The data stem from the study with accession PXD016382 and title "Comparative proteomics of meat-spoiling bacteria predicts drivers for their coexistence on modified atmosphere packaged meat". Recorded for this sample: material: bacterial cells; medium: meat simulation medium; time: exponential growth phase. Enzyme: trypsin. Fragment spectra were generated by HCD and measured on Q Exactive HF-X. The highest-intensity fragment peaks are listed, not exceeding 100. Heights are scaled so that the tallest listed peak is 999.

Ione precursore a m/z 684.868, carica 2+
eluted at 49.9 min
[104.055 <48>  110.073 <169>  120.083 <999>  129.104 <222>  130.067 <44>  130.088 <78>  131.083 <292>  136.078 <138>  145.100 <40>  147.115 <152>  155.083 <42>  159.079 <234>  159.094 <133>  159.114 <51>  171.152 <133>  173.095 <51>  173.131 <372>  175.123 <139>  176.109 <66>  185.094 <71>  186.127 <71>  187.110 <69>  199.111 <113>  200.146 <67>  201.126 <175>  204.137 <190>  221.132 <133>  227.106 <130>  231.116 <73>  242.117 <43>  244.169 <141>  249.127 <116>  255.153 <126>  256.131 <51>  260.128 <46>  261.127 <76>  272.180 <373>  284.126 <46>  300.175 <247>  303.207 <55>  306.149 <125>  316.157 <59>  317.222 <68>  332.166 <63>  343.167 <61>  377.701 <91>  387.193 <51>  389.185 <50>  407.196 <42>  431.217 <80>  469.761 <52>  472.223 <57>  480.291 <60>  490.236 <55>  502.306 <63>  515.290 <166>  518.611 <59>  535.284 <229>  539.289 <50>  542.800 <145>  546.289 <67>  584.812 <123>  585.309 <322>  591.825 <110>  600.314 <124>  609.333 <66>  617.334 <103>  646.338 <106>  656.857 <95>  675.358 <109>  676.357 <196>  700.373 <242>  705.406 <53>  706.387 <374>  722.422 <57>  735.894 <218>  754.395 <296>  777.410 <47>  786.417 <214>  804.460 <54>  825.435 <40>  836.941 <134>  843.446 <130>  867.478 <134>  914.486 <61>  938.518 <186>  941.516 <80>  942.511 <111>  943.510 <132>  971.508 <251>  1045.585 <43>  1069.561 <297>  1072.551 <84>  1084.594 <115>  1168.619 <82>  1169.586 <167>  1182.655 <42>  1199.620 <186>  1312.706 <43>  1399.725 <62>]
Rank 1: WLMAIHDVVER
Assignment confidence: 99%
Molecular formula: C62H97N17O16S
Monoisotopic mass: 1367.7020 Da
Intensity explained: 23%
Bond coverage: 8 of 10
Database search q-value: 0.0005
Species: Carnobacterium divergens
Observed mass: 1367.721 Da
Peak annotations: 175.123: y1 | 502.306: y4 | 617.334: y5 | 754.395: y6 | 377.701: y6(2+) | 867.478: y7 | 938.518: y8 | 469.761: y8(2+) | 1069.561: y9 | 535.284: y9(2+) | 1182.655: y10 | 591.825: y10(2+) | 300.175: b2 | 431.217: b3 | 272.180: a2 | 676.357: parent-NH3(2+) | 104.055: Imm-M | 110.073: Imm-H | 159.094: Imm-W